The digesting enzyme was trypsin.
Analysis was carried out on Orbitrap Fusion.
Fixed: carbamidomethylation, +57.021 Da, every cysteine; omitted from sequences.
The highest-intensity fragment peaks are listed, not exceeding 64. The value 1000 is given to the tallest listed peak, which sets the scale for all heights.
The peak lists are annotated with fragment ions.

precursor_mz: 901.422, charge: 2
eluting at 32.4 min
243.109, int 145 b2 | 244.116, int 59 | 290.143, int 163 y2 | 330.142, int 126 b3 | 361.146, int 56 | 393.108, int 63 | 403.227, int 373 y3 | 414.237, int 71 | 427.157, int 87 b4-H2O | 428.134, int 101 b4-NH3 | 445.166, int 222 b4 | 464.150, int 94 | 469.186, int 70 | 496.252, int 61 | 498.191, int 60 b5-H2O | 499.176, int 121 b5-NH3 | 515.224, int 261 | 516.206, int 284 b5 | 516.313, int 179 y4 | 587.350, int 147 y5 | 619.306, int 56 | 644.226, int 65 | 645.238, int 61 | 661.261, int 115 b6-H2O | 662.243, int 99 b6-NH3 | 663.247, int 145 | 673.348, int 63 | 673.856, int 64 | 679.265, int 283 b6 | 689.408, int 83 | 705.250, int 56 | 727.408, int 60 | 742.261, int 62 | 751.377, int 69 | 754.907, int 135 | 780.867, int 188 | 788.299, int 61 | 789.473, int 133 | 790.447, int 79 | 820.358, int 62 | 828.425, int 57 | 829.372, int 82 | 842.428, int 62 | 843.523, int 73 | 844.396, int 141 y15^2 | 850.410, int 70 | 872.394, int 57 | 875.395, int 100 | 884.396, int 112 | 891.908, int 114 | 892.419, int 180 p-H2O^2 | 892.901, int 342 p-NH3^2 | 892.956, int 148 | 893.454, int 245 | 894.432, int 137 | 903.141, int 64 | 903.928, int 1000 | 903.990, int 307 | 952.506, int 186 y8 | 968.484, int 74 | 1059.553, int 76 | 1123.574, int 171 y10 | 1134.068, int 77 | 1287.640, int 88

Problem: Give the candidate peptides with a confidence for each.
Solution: NQSN[+0.9840]AYGNYTTAILDR
Probability: 0.98

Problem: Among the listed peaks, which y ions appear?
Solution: y2, y3, y4, y5, y8, y10 and y15.

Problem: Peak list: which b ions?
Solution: b2, b3, b4, b5 and b6.

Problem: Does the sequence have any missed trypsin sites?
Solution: Zero.